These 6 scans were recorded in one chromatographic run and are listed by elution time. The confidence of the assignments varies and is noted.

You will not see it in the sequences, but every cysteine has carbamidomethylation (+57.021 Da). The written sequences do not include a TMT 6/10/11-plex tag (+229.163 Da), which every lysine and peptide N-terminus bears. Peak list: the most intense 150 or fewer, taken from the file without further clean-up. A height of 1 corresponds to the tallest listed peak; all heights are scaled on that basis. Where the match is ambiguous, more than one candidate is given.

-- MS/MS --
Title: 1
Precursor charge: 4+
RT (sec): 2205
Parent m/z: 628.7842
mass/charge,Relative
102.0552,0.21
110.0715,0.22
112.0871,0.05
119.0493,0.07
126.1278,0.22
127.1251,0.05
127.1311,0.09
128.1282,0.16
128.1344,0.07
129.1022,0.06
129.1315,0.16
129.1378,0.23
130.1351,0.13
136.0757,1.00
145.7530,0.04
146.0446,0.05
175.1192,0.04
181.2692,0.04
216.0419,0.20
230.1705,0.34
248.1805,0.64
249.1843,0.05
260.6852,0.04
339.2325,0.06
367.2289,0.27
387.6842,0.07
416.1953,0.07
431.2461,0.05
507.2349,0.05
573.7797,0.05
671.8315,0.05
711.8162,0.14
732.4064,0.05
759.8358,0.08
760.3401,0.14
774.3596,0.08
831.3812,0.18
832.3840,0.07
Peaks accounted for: no assignments
Top hit: unidentified

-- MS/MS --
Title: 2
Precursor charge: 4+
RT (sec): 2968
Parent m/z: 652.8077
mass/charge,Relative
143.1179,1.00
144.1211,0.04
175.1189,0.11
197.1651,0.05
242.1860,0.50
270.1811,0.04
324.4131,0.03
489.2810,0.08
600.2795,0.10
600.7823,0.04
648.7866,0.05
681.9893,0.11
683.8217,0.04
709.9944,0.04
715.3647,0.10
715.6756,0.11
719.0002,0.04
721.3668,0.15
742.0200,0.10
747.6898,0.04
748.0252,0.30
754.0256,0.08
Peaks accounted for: no assignments
Top hit: unknown

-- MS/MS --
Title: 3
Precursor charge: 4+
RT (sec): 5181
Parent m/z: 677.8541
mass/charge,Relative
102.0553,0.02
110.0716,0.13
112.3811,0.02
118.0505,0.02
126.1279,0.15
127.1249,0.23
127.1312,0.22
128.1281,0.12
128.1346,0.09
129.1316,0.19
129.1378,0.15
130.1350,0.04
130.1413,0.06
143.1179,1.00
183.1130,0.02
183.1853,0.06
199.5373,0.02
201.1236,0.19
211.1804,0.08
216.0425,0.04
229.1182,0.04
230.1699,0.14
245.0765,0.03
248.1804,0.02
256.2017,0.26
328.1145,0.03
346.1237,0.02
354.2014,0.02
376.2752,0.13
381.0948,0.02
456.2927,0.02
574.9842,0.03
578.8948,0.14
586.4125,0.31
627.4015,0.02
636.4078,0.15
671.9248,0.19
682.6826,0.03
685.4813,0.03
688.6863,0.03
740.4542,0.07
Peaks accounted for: no assignments
Top hit: unassigned

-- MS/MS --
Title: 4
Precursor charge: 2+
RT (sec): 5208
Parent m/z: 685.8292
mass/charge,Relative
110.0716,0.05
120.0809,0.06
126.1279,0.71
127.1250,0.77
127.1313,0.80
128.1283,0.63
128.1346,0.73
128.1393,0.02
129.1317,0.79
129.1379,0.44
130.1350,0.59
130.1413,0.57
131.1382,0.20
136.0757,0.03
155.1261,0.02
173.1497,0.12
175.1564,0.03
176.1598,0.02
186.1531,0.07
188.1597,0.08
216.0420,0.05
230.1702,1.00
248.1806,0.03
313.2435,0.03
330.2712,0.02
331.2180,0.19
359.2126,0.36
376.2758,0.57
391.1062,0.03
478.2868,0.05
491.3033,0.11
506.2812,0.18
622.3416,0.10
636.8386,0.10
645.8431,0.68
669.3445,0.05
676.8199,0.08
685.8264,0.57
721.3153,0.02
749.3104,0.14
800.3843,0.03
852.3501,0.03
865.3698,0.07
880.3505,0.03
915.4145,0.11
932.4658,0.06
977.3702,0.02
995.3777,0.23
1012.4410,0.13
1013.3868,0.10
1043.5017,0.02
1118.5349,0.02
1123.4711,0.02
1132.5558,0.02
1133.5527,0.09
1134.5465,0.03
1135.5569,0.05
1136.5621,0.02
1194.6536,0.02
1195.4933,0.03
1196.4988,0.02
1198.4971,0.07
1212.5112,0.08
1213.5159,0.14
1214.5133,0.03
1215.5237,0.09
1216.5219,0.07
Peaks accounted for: no assignments
Top hit: none found

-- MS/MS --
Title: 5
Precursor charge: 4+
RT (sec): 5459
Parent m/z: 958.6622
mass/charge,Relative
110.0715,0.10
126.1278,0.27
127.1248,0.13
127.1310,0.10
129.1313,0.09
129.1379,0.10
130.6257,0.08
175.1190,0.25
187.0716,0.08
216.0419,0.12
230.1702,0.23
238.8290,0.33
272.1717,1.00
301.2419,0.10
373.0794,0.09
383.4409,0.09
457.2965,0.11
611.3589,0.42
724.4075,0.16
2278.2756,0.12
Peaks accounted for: no assignments
Top hit: not identified

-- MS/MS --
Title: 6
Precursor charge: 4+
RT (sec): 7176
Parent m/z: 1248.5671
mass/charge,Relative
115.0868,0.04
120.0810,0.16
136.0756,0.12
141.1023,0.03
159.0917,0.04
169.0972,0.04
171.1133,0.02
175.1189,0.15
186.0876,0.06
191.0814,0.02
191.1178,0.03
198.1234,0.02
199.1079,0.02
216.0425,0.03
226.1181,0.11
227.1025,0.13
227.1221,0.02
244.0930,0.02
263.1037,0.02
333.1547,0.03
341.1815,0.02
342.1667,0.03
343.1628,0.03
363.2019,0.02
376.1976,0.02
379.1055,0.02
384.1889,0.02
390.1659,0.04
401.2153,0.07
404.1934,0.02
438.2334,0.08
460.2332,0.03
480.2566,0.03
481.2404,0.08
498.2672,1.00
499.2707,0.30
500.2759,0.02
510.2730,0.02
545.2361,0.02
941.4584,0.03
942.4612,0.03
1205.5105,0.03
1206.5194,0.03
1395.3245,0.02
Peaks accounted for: no assignments
Top hit: not identified

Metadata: Species of origin: Homo sapiens. The study examines tyrosine kinase signaling networks downstream of HER2 inhibition in HER2-positive breast cancer cells, using a HER2-targeting DARPin, to look for a common adaptive response program. Phosphotyrosine peptides were enriched and quantified label-free by LC-MS. Experimental condition: material: epithelial cells; health: HER2-positive breast cancer; extract: phosphotyrosine immunoprecipitation and IMAC phosphopeptide enrichment. The digesting enzyme was trypsin. Fragment spectra were generated by HCD and measured on Q Exactive.